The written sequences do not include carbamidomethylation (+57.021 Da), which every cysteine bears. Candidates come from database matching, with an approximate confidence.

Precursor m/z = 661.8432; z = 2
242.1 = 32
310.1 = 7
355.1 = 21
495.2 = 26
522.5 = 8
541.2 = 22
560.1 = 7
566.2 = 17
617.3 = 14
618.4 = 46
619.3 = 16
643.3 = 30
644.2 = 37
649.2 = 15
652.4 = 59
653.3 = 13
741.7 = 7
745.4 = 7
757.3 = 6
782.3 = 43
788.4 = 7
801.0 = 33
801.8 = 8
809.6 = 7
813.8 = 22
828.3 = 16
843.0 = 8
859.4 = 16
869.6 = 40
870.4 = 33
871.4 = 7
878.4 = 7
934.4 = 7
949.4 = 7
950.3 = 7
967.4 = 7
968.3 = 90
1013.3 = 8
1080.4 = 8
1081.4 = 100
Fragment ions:
mz,ion
242.1,b2
310.1,y2
355.1,b3
495.2,y4
541.2,b4
566.2,y5
649.2,y6-H2O
652.4,precursor-H2O 2+
757.3,b6
782.3,y7
828.3,b7
968.3,y8
1013.3,b9
1081.4,y9
Rank 1: LQIWDTAGQER(+6)
Conf.: 0.25
Other contenders: LQLWDTAGQER(+6) (0.25); IQLWDTAGQER(+6) (0.25); IQIWDTAGQER(+6) (0.25)
These differ only by I and L, which have the same mass.

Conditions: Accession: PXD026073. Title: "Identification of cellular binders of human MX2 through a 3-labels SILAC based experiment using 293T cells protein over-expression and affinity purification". The sample under study is from Homo sapiens. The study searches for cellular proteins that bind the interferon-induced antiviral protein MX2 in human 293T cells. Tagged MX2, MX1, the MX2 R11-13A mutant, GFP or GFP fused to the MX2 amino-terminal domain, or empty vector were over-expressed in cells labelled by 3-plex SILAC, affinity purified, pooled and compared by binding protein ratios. Digested with trypsin. Data acquired on LTQ Orbitrap Velos. Low-resolution MS/MS; allow 0.5 m/z on fragment masses.